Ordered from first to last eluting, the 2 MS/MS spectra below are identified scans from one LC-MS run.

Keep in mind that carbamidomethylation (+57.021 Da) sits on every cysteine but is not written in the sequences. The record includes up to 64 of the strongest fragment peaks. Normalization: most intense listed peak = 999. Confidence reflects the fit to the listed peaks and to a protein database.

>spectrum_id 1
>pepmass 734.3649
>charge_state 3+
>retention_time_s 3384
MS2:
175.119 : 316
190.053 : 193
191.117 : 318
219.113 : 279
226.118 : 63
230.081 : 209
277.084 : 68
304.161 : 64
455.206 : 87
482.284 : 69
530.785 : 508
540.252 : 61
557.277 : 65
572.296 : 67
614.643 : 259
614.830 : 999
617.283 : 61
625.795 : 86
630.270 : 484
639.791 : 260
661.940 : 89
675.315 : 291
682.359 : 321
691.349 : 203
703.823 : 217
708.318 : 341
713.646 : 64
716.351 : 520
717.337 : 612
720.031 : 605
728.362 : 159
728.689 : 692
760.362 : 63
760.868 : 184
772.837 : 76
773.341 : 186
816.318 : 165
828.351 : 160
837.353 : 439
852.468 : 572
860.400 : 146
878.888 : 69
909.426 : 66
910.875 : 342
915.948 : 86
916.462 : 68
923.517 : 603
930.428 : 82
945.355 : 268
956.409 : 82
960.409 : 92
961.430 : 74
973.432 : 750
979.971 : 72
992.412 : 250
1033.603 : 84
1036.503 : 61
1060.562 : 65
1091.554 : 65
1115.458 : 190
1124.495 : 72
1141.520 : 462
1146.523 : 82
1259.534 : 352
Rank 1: [+43.0058]-SLQDASRGDPAHAGLAELGHR - 90%
Ion assignments:
| m/z | ion |
|---|---|
| 614.830 | y12(2+) |
| 973.432 | b9 |
| 728.689 | p-NH3(3+) |
| 923.517 | y9 |
| 852.468 | y8 |
| 530.785 | y10(2+) |
| 1141.520 | b11 |
| 682.359 | y6 |
| 175.119 | y1 |
| 675.315 | b13(2+) |
| 639.791 | b12(2+) |
| 703.823 | b14(2+) |
| 728.362 | p-H2O(3+) |
| 860.400 | b17(2+) |
| 956.409 | b9-NH3 |
| 1124.495 | b11-NH3 |
| 482.284 | y4 |
| 1060.562 | y10 |
| 226.118 | b2-H2O |
| 760.362 | b15(2+) |

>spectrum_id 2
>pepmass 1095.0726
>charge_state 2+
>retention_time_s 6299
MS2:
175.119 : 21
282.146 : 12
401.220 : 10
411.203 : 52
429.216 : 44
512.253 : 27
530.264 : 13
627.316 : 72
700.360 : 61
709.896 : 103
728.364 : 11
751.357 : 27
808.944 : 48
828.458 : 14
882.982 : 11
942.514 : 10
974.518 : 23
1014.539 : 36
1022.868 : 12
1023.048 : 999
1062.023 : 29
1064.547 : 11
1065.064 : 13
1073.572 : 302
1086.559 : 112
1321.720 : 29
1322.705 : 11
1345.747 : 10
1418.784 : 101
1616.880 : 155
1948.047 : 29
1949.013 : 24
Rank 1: [+43.0058]-TPPSFPTPPPWLKPGELER - 90%
Ion assignments:
| m/z | ion |
|---|---|
| 1023.048 | y18(2+) |
| 1616.880 | y14 |
| 1086.559 | p-NH3(2+) |
| 709.896 | y12(2+) |
| 1418.784 | y12 |
| 627.316 | int(PPSFPT) |
| 700.360 | y6 |
| 808.944 | y14(2+) |
| 429.216 | int(PPSF) |
| 1014.539 | y18-NH3(2+) |
| 1321.720 | y11 |
| 1948.047 | y17 |
| 974.518 | y17(2+) |
| 175.119 | y1 |
| 828.458 | y7 |
| 530.264 | int(PSFPT) |
| 282.146 | int(PPS) |

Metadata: The biological source of the sample is Homo sapiens. Enzyme: trypsin. Ion dissociation was performed by HCD.